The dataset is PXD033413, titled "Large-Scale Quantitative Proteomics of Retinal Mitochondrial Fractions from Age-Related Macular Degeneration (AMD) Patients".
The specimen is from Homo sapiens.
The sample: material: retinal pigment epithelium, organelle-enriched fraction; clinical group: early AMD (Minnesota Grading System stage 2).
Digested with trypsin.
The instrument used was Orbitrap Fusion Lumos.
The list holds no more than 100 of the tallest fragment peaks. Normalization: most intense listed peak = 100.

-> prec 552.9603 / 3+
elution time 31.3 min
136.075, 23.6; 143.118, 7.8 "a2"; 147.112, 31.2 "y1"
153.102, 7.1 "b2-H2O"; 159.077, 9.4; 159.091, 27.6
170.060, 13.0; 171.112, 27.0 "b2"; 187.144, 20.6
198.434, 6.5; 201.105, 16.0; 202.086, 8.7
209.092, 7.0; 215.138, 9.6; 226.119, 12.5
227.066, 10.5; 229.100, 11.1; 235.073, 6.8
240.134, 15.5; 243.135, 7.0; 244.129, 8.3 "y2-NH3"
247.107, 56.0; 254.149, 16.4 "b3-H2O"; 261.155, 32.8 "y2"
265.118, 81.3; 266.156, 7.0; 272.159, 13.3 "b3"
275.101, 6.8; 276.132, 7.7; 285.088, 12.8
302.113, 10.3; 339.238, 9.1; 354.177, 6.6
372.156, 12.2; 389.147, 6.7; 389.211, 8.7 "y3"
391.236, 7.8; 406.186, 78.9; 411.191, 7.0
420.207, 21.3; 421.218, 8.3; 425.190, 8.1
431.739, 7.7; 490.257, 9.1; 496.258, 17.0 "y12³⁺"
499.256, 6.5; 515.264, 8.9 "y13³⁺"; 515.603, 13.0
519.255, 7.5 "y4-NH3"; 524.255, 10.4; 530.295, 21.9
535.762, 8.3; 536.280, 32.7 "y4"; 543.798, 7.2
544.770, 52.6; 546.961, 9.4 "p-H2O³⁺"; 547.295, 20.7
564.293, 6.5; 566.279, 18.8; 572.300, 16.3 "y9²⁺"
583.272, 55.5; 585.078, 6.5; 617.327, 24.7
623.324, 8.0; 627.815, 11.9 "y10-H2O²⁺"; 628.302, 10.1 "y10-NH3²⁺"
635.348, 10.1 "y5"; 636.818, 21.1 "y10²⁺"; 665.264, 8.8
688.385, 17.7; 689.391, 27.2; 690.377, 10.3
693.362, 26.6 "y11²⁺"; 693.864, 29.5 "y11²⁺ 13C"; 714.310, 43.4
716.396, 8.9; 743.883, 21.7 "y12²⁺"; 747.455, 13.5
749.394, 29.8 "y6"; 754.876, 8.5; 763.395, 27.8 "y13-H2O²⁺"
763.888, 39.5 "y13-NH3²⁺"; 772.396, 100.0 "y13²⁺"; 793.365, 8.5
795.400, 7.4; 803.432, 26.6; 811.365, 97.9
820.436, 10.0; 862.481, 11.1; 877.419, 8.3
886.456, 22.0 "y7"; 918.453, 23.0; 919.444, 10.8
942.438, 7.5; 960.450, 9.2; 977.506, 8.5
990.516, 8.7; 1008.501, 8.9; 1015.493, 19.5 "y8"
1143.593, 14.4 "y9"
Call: IGTLEKEHNVFQNK (very high)
Matched intensity: 34% | Cleavages seen: 13 of 13 | Source protein: Kinectin (KTN1, Q86UP2) | Protein positions: 380-393 | Organism: Homo sapiens